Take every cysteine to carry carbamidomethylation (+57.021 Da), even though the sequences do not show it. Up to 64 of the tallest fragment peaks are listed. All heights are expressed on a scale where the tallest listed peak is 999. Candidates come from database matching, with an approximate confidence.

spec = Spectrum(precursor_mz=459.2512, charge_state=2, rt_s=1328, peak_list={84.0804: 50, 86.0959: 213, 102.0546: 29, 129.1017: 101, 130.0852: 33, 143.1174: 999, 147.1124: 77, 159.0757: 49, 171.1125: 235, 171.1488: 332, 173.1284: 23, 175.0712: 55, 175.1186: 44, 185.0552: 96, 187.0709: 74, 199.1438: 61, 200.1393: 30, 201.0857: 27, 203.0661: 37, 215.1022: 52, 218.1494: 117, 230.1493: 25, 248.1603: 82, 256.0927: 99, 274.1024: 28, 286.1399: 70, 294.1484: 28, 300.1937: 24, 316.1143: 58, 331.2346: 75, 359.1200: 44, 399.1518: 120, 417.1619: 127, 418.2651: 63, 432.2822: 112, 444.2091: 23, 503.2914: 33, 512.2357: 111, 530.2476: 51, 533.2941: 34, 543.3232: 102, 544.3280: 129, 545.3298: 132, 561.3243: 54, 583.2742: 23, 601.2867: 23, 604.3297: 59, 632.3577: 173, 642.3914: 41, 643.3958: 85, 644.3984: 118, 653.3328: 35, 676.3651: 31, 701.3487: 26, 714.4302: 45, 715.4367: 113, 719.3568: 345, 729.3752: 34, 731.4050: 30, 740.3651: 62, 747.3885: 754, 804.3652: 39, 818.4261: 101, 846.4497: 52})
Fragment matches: y1 +K at 147.1124, y2 +A at 218.1494, y3 +L at 331.2346, y4 +T at 432.2822, y5 +E at 561.3243, y6 +A at 632.3577, y7 +D at 747.3885, y8 +V at 846.4497, b2 +AV at 171.1125, b3 +D at 286.1399, y1-H2O at 129.1017, y1-NH3 at 130.0852, y2-H2O at 200.1393, y7-H2O at 729.3752, a2 at 143.1174, internal-DA-CO at 159.0757, internal-DA at 187.0709, internal-AE at 201.0857, internal-VD at 215.1022, internal-DAE at 316.1143, internal-DAET at 417.1619, imm K-NH3 at 84.0804, imm L/I at 86.0959, imm E at 102.0546
Best hit: AVDAETLAK
Confidence: near certain, 99%
Also possible: n/a
Theoretical neutral mass: 916.4866 Da | Precursor mass error: +1.4 ppm | Share of listed intensity explained: 55% | Precursor neutral mass: 916.488 Da | Order not shown by the fragments: none
Probably co-isolated: DSAVSRPLA (2+), giving b2 at 203.0661, b3 at 274.1024, y3 at 300.1937, y5 at 543.3232, y6 at 642.3914

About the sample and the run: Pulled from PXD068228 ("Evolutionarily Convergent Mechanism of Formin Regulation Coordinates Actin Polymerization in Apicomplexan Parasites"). The sample is from Toxoplasma gondii ME49. Bead-bound proteins boiled in reducing buffer, partly separated on 12% Bis-Tris gel, Coomassie-stained, excised, reduced, alkylated, trypsin-digested in gel; 2 h C18 nanoLC on Orbitrap Eclipse, data-dependent HCD MS2. Sample conditions: strain: ME49; extract: in-gel tryptic digest. Enzyme used for proteolysis: trypsin. What were the spectra measured on? Orbitrap Eclipse.